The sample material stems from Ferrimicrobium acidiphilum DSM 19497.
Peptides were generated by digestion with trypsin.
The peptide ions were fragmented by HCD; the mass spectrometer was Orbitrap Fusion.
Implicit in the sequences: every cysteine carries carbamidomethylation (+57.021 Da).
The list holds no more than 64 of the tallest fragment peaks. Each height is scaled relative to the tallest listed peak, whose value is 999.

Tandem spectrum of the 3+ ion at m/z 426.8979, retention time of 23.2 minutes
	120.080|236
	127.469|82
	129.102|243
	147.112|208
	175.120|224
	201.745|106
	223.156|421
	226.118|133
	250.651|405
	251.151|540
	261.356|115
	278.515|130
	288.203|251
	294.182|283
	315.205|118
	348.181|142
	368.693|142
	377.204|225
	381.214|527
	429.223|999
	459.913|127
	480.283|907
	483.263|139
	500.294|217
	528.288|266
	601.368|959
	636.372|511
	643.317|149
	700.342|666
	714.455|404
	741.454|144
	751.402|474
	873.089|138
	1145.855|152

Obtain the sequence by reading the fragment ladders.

The precursor appears at m/z 426.8979 with charge 3+; its neutral mass is 1277.672 Da.

y series read C-terminus first; origin at water plus a proton (19.018):
y1 147.112: +128.094 = K
y2 294.182: +147.070 = F
y3 381.214: +87.032 = S
y4 480.283: +99.069 = V
y ion 636.372: +156.089 = a gap, perhaps R, or G + V
y ion 751.402: +115.030 = D
How far from the last y ion to MH+? 527.28 = an unread stretch

Here is the b series, read from the N-terminus and starting from a proton (1.007):
b ion 429.223: +428.216 = an unread stretch
b ion 528.288: +99.065 = V
b ion 643.317: +115.029 = D
b ion 700.342: +57.025 = G

Given the precursor mass, the b ion at 700.342 and the y ion at 480.283 break bonds that are 99.06 apart: V

Partial sequence: [428.216]VDGVVSFK.

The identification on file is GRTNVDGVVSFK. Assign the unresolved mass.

428.216 = GRTN (calculated 428.213)
Its calculated mass is 1277.673 Da, and the precursor gives 1277.672.

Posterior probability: 99%
Annotation: Imm-F = 120.08, y1-H2O = 129.10, y1 = 147.11, y2 = 294.18, y3 = 381.21, b4 = 429.22, y4 = 480.28, a5 = 500.29, b5 = 528.29, y6 = 636.37, b6 = 643.32, b7 = 700.34, y7 = 751.40